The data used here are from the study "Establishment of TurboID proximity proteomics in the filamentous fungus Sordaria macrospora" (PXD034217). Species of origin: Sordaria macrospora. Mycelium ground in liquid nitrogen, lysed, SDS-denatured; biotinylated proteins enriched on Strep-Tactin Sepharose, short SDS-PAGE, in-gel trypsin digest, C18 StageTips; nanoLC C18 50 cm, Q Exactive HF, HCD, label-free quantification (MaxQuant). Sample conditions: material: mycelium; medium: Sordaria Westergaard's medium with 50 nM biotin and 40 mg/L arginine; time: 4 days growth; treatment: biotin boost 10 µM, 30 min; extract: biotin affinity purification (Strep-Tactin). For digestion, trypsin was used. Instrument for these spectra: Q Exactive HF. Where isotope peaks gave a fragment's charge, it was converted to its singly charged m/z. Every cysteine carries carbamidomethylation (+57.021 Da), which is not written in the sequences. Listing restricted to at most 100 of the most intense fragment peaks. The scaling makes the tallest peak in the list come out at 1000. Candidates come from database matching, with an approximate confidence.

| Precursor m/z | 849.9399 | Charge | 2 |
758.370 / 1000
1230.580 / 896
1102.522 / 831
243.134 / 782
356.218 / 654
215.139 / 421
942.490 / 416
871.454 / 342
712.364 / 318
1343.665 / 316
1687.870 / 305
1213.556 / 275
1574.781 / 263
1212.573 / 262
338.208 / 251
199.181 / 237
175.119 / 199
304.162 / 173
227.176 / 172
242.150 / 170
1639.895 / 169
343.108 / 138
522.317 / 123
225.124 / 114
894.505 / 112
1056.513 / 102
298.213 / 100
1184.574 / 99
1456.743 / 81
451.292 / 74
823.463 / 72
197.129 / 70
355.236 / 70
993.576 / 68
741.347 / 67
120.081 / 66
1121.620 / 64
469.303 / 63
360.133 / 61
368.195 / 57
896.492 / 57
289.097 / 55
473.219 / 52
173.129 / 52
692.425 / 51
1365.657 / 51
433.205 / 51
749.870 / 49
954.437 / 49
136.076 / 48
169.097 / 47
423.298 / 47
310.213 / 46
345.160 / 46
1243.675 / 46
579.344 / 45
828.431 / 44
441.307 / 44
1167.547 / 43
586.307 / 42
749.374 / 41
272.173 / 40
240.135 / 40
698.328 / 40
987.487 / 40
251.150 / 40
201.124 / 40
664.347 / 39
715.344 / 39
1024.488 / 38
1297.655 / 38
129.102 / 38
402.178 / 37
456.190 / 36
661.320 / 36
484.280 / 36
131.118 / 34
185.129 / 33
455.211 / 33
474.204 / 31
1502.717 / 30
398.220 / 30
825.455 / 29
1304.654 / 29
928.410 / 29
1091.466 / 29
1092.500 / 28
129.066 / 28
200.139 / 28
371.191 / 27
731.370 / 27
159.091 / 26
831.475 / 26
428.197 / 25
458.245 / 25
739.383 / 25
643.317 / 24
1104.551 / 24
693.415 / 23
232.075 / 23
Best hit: EILIQCALPS[Formyl]LEER (confidence 90%)
PTMs: formylation on S10
Molecular formula: C73H123N19O25S
Monoisotopic mass: 1697.8658 Da
Precursor error: -0.3 ppm
Share of listed intensity explained: 68%
Bonds covered: 11 of 13
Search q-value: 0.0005
Residues whose order the peaks leave open: E1-I2, S10-L11
Ions assigned: y1 = 175.119, int. AL = 185.129, int. IL-CO = 199.181, a2 = 215.139, b2-H2O = 225.124, int. IL = 227.176, int. CA = 232.075, int. IQ = 242.150, b2 = 243.134, int. QC = 289.097, y2 = 304.162, b3-H2O = 338.208, int. CAL = 345.160, int. LIQ = 355.236, b3 = 356.218, int. QCA = 360.133, int. IQC = 402.178, y3 = 433.205, a4 = 441.307, b4-H2O = 451.292, b4 = 469.303, int. IQCA = 473.219, y5 = 661.320, b6-H2O = 739.383, y6-NH3 = 741.347, y6 = 758.370, b7 = 828.431, y7 = 871.454, y8 = 942.490, y9 = 1102.522, y10-H2O = 1212.573, y10-NH3 = 1213.556, y10 = 1230.580, y11 = 1343.665, y12 = 1456.743